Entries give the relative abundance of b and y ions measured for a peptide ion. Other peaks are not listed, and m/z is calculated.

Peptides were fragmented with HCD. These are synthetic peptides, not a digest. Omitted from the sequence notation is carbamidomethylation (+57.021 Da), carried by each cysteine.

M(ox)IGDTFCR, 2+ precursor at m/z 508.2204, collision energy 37
175.119 | 19 "y1"
261.127 | 8 "b2"
335.150 | 11 "y2"
482.218 | 19 "y3"
583.266 | 66 "y4"
698.293 | 13 "y5"
755.314 | 100 "y6"
868.398 | 13 "y7"

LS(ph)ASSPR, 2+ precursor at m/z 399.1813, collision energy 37
175.119 | 30 "y1"
272.172 | 56 "y2"
281.090 | 5 "b2"
359.204 | 34 "y3"
446.236 | 100 "y4"
517.273 | 70 "y5"
684.271 | 3 "y6"

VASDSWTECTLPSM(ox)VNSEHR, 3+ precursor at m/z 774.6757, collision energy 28
171.113 | 36 "b2"
175.119 | 13 "y1"
258.145 | 10 "b3"
312.178 | 13 "y2"
373.172 | 5 "b4"
488.219 | 4 "y8^2+"
528.253 | 10 "y4"
536.746 | 66 "y9^2+"
593.288 | 6 "y10^2+"
642.295 | 17 "y5"
723.827 | 11 "y12^2+"
741.364 | 5 "y6"
788.348 | 19 "y13^2+"
838.872 | 38 "y14^2+"
931.912 | 20 "y15^2+"
975.431 | 28 "y8"
1032.941 | 12 "y17^2+"
1072.484 | 100 "y9"
1076.457 | 43 "y18^2+"
1111.976 | 13 "y19^2+"
1185.568 | 4 "y10"
1286.616 | 4 "y11"

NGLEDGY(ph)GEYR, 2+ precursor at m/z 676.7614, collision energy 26
172.072 | 42 "b2"
175.119 | 10 "y1"
285.156 | 77 "b3"
338.182 | 17 "y2"
412.652 | 3 "y6^2+"
414.198 | 15 "b4"
467.225 | 2 "y3"
470.166 | 3 "y7^2+"
524.246 | 30 "y4"
529.225 | 6 "b5"
534.687 | 9 "y8^2+"
591.229 | 15 "y9^2+"
619.740 | 8 "y10^2+"
767.276 | 14 "y5"
824.297 | 59 "y6"
829.276 | 1 "b7"
939.324 | 100 "y7"
1068.367 | 88 "y8"
1181.451 | 8 "y9"
1238.473 | 1 "y10"

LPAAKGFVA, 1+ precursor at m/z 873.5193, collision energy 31
211.144 | 28 "b2"
282.181 | 45 "b3"
353.218 | 58 "b4"
481.313 | 68 "b5"
521.308 | 57 "y5"
538.335 | 49 "b6"
592.345 | 26 "y6"
685.403 | 90 "b7"
760.435 | 23 "y8"
784.472 | 100 "b8"

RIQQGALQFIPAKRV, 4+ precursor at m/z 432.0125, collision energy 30
118.086 | 10 "y1"
199.629 | 5 "b3^2+"
263.658 | 7 "b4^2+"
270.192 | 18 "b2"
285.690 | 28 "y5^2+"
292.169 | 19 "b5^2+"
327.688 | 3 "b6^2+"
398.251 | 39 "b3"
415.766 | 9 "y7^2+"
473.319 | 7 "y4"
479.795 | 20 "y8^2+"
526.310 | 8 "b4"
536.337 | 19 "y9^2+"
570.372 | 100 "y5"
571.856 | 7 "y10^2+"
583.331 | 30 "b5"
600.367 | 15 "y11^2+"
654.368 | 19 "b6"
683.456 | 15 "y6"
767.452 | 3 "b7"
830.525 | 26 "y7"
958.583 | 6 "y8"